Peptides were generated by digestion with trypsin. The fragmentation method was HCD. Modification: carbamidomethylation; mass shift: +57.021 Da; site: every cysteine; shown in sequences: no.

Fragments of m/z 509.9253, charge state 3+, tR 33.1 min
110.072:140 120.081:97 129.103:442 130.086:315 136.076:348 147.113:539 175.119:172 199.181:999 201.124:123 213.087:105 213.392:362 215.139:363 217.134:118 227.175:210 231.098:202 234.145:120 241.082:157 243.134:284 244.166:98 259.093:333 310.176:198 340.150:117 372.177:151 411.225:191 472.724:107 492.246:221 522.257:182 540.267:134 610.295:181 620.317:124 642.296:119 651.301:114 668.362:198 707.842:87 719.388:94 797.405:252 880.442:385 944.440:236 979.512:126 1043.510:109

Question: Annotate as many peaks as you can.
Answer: a2 199.181, y1 147.113, y1-H2O 129.103, y7-CH4SO 880.442, internal-LE-CO 215.139, immonium Y 136.076, internal-EE 259.093, y1-NH3 130.086, internal-LE 243.134, y6 797.405, y7 944.440, b2 227.175, internal-ET 231.098, y2 310.176, y5 668.362, y3 411.225, y8++ 522.257, internal-EE-H2O 241.082, internal-LEE 372.177, y4 540.267, y8-CH4SO 979.512, y10-H2O++ 642.296, y10++ 651.301, y8 1043.510, y7++ 472.724, internal-ET-H2O 213.087, y11++ 707.842

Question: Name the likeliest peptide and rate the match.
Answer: ILEEVM[+15.9949]EKETYK
P(correct): 99%

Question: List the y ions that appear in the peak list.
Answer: y1, y2, y3, y4, y5, y6, y7, y8, y10 and y11.

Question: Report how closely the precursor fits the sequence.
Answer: Calculated m/z: 509.9252; error: +0.2 ppm.

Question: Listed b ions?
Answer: b2.